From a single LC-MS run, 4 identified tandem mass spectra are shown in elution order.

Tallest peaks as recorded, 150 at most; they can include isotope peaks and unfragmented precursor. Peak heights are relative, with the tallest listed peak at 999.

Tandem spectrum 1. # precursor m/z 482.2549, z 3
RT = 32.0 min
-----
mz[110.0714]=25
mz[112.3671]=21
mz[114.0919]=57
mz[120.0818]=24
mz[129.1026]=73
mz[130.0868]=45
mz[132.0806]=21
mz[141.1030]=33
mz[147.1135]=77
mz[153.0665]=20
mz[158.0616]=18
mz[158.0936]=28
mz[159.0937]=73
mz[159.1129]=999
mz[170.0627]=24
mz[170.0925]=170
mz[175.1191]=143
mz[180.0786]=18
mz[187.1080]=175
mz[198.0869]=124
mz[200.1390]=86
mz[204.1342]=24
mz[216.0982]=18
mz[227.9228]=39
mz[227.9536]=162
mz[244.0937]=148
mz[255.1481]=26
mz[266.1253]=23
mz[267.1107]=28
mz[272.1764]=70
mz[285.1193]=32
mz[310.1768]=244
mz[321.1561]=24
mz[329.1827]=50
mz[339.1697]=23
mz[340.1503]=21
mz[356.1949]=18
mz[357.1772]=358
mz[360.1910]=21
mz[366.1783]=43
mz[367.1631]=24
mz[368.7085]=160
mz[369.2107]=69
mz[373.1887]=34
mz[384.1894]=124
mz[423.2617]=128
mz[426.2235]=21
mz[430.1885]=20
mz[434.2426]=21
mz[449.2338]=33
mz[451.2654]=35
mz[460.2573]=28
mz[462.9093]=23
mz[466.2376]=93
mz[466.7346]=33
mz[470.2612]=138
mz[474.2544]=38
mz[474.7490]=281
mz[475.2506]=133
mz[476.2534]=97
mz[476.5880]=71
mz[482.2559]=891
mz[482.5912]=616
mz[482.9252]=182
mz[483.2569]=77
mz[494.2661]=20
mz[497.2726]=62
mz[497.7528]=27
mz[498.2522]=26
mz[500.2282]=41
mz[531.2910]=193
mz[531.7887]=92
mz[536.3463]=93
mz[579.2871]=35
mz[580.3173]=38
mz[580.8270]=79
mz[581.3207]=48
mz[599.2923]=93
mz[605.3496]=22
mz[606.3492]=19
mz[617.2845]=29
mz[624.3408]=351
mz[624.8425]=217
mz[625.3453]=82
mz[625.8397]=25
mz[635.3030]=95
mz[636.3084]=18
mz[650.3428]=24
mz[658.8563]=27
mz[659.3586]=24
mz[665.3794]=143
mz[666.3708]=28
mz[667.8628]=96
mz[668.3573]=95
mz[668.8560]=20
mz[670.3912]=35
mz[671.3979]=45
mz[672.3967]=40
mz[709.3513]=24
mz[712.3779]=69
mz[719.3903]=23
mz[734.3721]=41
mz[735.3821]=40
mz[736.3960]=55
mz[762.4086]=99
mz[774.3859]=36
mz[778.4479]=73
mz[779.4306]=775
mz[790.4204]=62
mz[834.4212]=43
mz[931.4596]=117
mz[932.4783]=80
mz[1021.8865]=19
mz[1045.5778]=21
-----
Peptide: QS(-18.01)SVIPDREYLR
Confidence in the match: high, 85%
Other contenders: none close
PTMs: dehydration on S2; Calculated mass: 1443.7470 Da; Matched intensity: 45%; Residues the ladder does not order: none
Peak labels:
  158.0936 y1-NH3
  170.0925 a2
  175.1191 y1
  180.0786 b2-H2O
  198.0869 b2
  267.1107 b3-H2O
  285.1193 b3
  356.1949 a4
  360.1910 y5-NH3^2
  366.1783 b4-H2O
  367.1631 b4-NH3
  368.7085 y5^2
  369.2107 int. S(-18.01)SVI
  384.1894 b4
  426.2235 y6^2
  434.2426 y3-NH3
  451.2654 y3
  466.2376 y7-NH3^2
  466.7346 y7-NH3^2+i
  474.7490 y7^2
  475.2506 y7^2+i
  482.2559 precursor^3
  482.5912 precursor^3+i
  482.9252 precursor^3+2i
  483.2569 precursor^3+3i
  497.2726 b5
  497.7528 b9^2
  498.2522 b9^2+i
  531.2910 y8^2
  531.7887 y8^2+i
  579.2871 b10^2
  580.3173 y4
  580.8270 y9^2
  624.3408 y10^2
  624.8425 y10^2+i
  625.3453 y10^2+2i
  650.3428 y11-NH3^2
  658.8563 y11^2
  659.3586 y11^2+i
  709.3513 b7
  719.3903 y5-NH3
  834.4212 y6-NH3
  931.4596 y7-NH3

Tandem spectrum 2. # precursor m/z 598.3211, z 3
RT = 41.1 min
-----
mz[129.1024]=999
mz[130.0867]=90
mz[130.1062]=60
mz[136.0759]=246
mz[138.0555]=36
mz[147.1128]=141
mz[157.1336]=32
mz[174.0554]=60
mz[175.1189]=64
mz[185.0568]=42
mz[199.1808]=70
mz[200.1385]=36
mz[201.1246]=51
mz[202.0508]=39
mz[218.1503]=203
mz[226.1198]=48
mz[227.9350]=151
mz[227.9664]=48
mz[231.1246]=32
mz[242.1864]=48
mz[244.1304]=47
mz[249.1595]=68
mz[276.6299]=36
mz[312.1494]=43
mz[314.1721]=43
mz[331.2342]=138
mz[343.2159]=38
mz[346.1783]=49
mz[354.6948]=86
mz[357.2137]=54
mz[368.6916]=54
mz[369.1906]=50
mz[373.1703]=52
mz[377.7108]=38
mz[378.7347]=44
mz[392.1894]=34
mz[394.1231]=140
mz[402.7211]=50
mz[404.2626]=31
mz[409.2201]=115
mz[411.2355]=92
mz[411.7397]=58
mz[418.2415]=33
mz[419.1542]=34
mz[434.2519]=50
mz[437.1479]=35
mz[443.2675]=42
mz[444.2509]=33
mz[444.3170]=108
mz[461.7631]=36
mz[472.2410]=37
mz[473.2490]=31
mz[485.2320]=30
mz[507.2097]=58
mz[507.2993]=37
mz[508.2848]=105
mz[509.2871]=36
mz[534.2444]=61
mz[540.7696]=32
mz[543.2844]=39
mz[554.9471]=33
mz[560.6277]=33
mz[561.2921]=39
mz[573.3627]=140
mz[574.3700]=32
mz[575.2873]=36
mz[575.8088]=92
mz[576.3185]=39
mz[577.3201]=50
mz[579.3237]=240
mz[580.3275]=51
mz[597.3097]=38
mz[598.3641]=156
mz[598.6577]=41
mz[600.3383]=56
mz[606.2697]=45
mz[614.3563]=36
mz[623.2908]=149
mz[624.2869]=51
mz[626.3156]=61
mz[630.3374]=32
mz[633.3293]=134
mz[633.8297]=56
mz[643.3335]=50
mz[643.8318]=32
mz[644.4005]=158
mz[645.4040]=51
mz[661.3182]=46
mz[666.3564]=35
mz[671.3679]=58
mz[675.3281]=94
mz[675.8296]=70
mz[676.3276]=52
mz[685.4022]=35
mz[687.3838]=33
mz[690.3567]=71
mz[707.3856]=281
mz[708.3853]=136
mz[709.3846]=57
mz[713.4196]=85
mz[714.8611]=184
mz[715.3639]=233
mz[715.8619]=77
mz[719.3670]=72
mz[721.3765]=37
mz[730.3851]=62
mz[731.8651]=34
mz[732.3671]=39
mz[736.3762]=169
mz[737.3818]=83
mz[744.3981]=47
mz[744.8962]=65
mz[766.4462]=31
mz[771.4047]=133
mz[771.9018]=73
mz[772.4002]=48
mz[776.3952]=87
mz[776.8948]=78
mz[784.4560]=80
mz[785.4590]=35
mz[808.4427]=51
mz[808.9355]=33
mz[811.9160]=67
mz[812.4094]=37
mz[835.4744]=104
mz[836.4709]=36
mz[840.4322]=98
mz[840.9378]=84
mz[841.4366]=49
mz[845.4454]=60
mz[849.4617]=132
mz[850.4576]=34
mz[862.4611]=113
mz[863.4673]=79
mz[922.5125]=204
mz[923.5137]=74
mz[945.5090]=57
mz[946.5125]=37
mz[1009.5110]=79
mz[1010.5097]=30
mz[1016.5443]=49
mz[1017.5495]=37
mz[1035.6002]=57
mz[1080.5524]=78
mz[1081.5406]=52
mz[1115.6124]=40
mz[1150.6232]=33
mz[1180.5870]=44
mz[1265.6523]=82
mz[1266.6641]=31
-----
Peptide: LKDKEVAM(+15.99)W(+31.99)AEILAK
Confidence in the match: high, 90%
Other contenders: none close
PTMs: oxidation on M8 and dioxidation on W9; Calculated mass: 1791.9441 Da; Matched intensity: 38%; Residues the ladder does not order: K4-E5
Peak labels:
  129.1024 y1-H2O
  130.0867 y1-NH3
  130.1062 y1-H2O+i
  147.1128 y1
  200.1385 y2-H2O
  201.1246 y2-NH3
  218.1503 y2
  242.1864 b2
  314.1721 int. AEI
  331.2342 y3
  357.2137 b3
  373.1703 int. DKE
  419.1542 int. W(+31.99)AE
  437.1479 int. AM(+15.99)W(+31.99)
  444.3170 y4
  472.2410 int. DKEV
  540.7696 y9^2
  560.6277 y14^3
  573.3627 y5
  574.3700 y5+i
  575.2873 b9^2
  614.3563 b5
  644.4005 y6
  645.4040 y6+i
  675.3281 b11^2
  675.8296 b11^2+i
  676.3276 b11^2+2i
  713.4196 b6
  731.8651 b12^2
  732.3671 b12^2+i
  766.4462 b7-H2O
  776.3952 y13^2
  776.8948 y13^2+i
  784.4560 b7
  785.4590 b7+i
  808.4427 y14-CH4SO^2
  840.4322 y14^2
  840.9378 y14^2+i
  841.4366 y14^2+2i
  845.4454 y7-NH3
  862.4611 y7
  863.4673 y7+i
  945.5090 y8-CH4SO
  946.5125 y8-CH4SO+i
  1009.5110 y8
  1010.5097 y8+i
  1016.5443 y9-CH4SO
  1017.5495 y9-CH4SO+i
  1080.5524 y9
  1115.6124 y10-CH4SO

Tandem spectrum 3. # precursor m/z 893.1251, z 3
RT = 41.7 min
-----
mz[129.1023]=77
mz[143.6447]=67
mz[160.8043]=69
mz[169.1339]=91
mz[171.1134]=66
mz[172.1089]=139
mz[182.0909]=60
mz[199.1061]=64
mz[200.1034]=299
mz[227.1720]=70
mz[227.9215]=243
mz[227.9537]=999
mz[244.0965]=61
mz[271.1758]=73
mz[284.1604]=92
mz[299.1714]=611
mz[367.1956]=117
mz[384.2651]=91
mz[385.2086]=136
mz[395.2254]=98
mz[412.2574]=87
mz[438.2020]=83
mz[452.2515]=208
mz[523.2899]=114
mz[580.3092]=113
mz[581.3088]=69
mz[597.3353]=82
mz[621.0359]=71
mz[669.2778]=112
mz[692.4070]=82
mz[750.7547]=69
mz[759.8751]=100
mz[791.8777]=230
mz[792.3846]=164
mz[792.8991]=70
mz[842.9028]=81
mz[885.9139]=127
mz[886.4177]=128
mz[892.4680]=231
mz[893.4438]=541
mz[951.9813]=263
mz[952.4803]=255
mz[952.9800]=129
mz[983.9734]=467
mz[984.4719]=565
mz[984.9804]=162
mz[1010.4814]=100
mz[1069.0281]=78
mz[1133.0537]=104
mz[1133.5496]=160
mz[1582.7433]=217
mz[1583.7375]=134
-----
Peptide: QAVLGAGLPVSTPC(+57.02)TTINKVC(+57.02)ASGM(+15.99)K isolated at M+1
Confidence in the match: high, 90%
Other contenders: none close
PTMs: carbamidomethylation on C14, carbamidomethylation on C21 and oxidation on M25; Calculated mass: 2675.3445 Da; Matched intensity: 68%; Residues the ladder does not order: Q1-A2, G5-A6, P9-V10, S11-T12, P13-I17, N18-V20, C21-A22, S23-K26
Peak labels:
  129.1023 y1-H2O
  171.1134 int. AV
  172.1089 a2
  182.0909 b2-H2O
  199.1061 int. TP
  200.1034 b2
  271.1758 a3
  284.1604 int. PVS
  299.1714 b3
  385.2086 int. PVST
  395.2254 b4-NH3
  412.2574 b4
  438.2020 y4
  452.2515 b5-NH3
  523.2899 b6-NH3
  580.3092 b7-NH3
  581.3088 b7-NH3+i
  597.3353 b7
  669.2778 y6
  692.4070 b8-H2O
  759.8751 y14-CH4SO^2
  791.8777 y14^2
  792.3846 y14^2+i
  885.9139 y16^2
  886.4177 y16^2+i
  951.9813 y18-CH4SO^2
  952.4803 y18-CH4SO^2+i
  952.9800 y18-CH4SO^2+2i
  983.9734 y18^2
  984.4719 y18^2+i
  984.9804 y18^2+2i
  1010.4814 y9
  1069.0281 y20^2
  1133.0537 y22^2
  1133.5496 y22^2+i
  1582.7433 y14
  1583.7375 y14+i

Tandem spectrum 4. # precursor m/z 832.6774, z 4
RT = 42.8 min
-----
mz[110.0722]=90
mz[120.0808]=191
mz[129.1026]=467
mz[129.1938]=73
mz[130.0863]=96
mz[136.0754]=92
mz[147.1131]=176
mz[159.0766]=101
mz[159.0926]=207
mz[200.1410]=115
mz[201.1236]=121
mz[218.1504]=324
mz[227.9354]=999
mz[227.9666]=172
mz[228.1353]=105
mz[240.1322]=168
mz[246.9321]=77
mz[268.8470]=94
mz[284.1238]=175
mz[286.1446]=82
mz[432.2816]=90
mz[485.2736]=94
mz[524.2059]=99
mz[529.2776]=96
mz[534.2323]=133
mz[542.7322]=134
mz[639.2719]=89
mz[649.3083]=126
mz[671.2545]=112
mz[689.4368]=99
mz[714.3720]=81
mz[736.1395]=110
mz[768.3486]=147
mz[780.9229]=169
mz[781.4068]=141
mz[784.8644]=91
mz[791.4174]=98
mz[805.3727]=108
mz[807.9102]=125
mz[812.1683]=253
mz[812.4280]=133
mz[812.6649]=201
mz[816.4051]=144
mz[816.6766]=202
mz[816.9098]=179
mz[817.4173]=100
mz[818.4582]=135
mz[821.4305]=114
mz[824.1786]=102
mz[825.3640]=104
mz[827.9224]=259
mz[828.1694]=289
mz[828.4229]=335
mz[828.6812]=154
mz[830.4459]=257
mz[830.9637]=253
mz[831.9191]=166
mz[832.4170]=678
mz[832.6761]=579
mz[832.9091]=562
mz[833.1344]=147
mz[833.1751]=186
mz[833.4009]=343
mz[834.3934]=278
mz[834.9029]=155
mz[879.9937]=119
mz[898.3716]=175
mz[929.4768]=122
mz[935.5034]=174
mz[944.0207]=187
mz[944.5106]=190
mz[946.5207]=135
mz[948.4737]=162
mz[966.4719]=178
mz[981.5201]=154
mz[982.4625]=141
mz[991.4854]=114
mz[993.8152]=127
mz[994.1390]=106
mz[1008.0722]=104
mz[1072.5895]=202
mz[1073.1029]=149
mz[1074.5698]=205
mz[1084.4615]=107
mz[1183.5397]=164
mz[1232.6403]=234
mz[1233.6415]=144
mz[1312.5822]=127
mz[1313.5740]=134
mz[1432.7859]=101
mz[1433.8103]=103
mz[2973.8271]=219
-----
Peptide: EQEHM(+15.99)INWVEKQVVQSISAQQEKETIAK isolated at M+1
Confidence in the match: very high, 98%
Other contenders: none close
PTMs: oxidation on M5; Calculated mass: 3325.6613 Da; Matched intensity: 43%; Residues the ladder does not order: E1-H4, I6-N7, S18-A19, E22-E24, T25-I26
Peak labels:
  110.0722 imm(H)
  129.1026 y1-H2O
  130.0863 y1-NH3
  147.1131 y1
  159.0766 int. SA
  159.0926 imm(W)
  200.1410 y2-H2O
  201.1236 y2-NH3
  218.1504 y2
  228.1353 int. IN
  432.2816 y4
  485.2736 int. VEKQ
  524.2059 b4
  529.2776 y9-NH3^2
  542.7322 b8^2
  671.2545 b5
  780.9229 y14^2
  784.8644 b12^2
  818.4582 y7
  821.4305 y15-H2O^2
  827.9224 precursor-H2O^4
  828.1694 precursor-NH3^4
  828.4229 precursor-NH3^4+i
  828.6812 precursor-NH3^4+2i
  830.4459 y15^2
  834.3934 b13^2
  879.9937 y16^2
  898.3716 b7
  929.4768 y8-NH3
  935.5034 y17-NH3^2
  944.0207 y17^2
  946.5207 y8
  982.4625 b16-H2O^2
  991.4854 b16^2
  1008.0722 y18^2
  1072.5895 y19^2
  1074.5698 y9
  1084.4615 b8
  1183.5397 b9
  1232.6403 y11
  1233.6415 y11+i
  1312.5822 b10
  1432.7859 y13

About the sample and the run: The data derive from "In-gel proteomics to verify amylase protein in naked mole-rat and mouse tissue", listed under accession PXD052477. The study covers Mus musculus and Heterocephalus glaber. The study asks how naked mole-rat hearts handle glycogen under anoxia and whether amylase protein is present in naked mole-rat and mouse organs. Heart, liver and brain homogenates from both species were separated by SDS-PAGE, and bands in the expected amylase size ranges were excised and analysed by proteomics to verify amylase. Tissue homogenized in RIPA, SDS-PAGE, gel bands (22-65 kDa) excised, reduced, alkylated, trypsin digested, StageTip cleanup; nanoLC C18 on Orbitrap Exploris 480 with FAIMS (-40/-60 V), DDA top 12. Recorded for this sample: extract: in-gel tryptic digest. Enzyme used for proteolysis: trypsin. Peptides were fragmented with HCD and the spectra were recorded on Orbitrap Exploris 480.